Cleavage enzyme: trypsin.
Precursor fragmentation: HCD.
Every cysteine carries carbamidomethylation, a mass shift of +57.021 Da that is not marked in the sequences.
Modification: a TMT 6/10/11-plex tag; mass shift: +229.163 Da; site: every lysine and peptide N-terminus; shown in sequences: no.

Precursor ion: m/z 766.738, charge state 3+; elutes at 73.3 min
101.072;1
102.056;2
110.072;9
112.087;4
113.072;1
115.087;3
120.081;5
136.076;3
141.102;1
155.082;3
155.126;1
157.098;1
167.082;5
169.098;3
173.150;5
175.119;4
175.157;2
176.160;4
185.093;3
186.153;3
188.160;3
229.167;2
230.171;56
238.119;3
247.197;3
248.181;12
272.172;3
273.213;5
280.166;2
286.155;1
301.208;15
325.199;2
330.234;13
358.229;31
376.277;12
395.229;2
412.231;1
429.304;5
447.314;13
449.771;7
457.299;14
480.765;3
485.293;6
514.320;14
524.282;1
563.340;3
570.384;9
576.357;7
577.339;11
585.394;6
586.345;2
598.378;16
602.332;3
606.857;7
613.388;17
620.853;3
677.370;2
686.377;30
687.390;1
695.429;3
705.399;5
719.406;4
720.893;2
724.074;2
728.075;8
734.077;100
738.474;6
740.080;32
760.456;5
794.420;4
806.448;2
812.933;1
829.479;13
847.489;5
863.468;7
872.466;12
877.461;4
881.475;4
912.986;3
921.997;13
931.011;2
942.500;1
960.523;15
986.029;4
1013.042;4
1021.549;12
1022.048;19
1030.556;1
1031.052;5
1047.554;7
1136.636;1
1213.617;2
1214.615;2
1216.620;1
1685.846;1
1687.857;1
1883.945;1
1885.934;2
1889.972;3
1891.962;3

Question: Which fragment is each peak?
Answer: 376.28 y1 +K; 447.31 y2 +A; 576.36 y3 +E; 705.40 y4 +E; 806.45 y5 +T; 863.47 y6 +G; 960.52 y7 +P; 480.77 y7++; 1047.55 y8 +S; 524.28 y8++; 602.33 y9++ +R; 686.38 y11++ +PA; 358.23 b1 +Q; 457.30 b2 +V; 514.32 b3 +G; 613.39 b4 +V; 760.46 b5 +F; 280.17 y3-NH3++; 687.39 y4-H2O; 677.37 y11-H2O++; 720.89 y12-H3PO4++; 794.42 y13-H3PO4++; 872.47 y15-H3PO4++; 922.00 y16-H3PO4++; 829.48 b6-H3PO4; 577.34 b9-H3PO4++; 620.85 b10-H3PO4++; 812.93 b14-H3PO4++; 877.46 b15-H3PO4++; 912.99 b16-H3PO4++; 330.23 a1; 429.30 a2; 585.39 a4; 734.08 p-H3PO4+++; 141.10 int(PA-CO); 155.08 int(PG); 157.10 int(VG); 167.08 int(SP-H2O); 169.10 int(PA); 185.09 int(SP); 325.20 int(PAR); 412.23 int(PARS); 101.07 imm(Q); 102.06 imm(E); 112.09 imm(R-NH3); 120.08 imm(F); 230.17 whole tag

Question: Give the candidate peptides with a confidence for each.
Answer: QVGVFS[Phospho]PARSPGTEEAK
Conf.: highly likely, 95%